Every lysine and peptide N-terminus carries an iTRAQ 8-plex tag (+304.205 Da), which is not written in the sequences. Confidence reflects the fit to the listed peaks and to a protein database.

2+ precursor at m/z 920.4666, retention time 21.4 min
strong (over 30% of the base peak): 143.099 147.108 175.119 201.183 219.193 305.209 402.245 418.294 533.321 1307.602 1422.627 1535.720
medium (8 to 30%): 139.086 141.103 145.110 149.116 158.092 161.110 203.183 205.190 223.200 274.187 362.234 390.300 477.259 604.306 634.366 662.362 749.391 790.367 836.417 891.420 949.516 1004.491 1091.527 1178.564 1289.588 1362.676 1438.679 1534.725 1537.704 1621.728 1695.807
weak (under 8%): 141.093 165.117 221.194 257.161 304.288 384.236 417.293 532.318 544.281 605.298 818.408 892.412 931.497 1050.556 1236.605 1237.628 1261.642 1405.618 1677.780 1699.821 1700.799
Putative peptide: IDESSLTGESDQVR, confident
Elemental formula: C68[13C]7H126N21[15N]O31
Calculated monoisotopic mass: 1838.9165 Da
Error: +1.2 ppm
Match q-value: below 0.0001
Neutral mass: 1838.919 Da
Peak identities:
y1-NH3: 158.09
y1: 175.12
y2-NH3: 257.16
y2: 274.19
cleaved tag: 305.21
y3-H2O: 384.24
a1: 390.30
y3: 402.25
b1: 418.29
b2: 533.32
y5: 604.31
a3: 634.37
b3: 662.36
b4: 749.39
y7: 790.37
b5-H2O: 818.41
b5: 836.42
y8: 891.42
b6-H2O: 931.50
b6: 949.52
y9: 1004.49
b7: 1050.56
y10: 1091.53
y11: 1178.56
b9: 1236.61
y12-H2O: 1289.59
y12: 1307.60
y13-NH3: 1405.62
y13: 1422.63
b11: 1438.68

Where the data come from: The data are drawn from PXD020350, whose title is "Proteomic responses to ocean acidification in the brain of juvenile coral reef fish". Organism: Acanthochromis polyacanthus. Sample details: material: whole brain; time: juvenile, 5 weeks old; extract: protein, tryptic peptides, SCX fractionated; mixed channels: control and elevated CO2 (short-term, long-term, inter-generational) for sensitive and tolerant parental phenotypes. Enzymatic digestion was performed using trypsin. For these measurements the instrument was Q Exactive HF.